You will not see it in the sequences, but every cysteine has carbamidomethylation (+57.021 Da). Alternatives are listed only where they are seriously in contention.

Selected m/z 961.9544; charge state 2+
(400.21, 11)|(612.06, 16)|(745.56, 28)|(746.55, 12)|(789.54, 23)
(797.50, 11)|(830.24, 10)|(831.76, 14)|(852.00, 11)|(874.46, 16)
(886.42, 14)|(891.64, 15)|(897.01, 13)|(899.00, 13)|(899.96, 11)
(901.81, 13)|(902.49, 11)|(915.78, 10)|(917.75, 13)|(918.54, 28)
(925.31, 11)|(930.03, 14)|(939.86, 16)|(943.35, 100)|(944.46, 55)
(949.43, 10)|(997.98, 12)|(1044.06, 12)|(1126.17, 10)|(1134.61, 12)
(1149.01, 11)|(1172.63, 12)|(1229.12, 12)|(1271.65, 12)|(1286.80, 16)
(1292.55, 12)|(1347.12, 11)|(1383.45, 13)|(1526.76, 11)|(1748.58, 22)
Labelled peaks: 789.54 y7, 902.49 y8 +L, 1134.61 b9
Best candidate: CMIWETSLLDAEEGIR (low)
Observed mass: 1921.894 Da

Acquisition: The proteins underwent trypsin digestion. Fragmentation was carried out by CID. Fragment m/z values are accurate only to about 0.5.